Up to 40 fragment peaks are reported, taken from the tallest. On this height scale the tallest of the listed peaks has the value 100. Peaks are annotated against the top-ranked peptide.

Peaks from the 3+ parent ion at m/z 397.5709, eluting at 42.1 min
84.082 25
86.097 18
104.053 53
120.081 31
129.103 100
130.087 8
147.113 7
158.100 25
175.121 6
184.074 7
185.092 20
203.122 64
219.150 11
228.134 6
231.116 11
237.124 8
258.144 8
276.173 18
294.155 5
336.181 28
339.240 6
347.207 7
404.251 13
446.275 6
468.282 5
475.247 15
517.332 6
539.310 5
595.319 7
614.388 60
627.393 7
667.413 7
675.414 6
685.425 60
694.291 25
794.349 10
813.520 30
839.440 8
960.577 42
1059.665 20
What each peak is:
129.10  y1-H2O+
203.12  a2+
685.43  y6+
614.39  y5+
104.05  imm(M)
960.58  y8+
120.08  imm(F)
813.52  y7+
84.08  imm(K-NH3)
1059.67  y9+
86.10  imm(L/I)
276.17  int. FK
404.25  y3+
231.12  b2+
130.09  y1-NH3+
258.14  y2-H2O+
347.21  int. FKA
147.11  y1+
667.41  y6-H2O+
517.33  y4+
446.28  int. VFKA
339.24  int. PIK
468.28  int. PIKE
Candidate peptides: {"MVFKAPIKEK": "99%"}
Modified residues: none
Elemental formula: C56H95N13O13S
Calculated monoisotopic mass: 1189.6893 Da
Error: +1.3 ppm
Matched intensity: 75%
Cleavages seen: 8 of 9
Source protein: Coronin-2B (CORO2B, Q9UQ03)
Location: 407-416
Species: Homo sapiens
Residues whose order the peaks leave open: K8-E9

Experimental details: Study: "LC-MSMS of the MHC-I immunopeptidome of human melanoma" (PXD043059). Material from Homo sapiens was analysed. Experimental condition: extract: MHC class I immunoprecipitated peptides. Data were acquired on peptides that had not been treated with a protease. Instrument = orbitrap.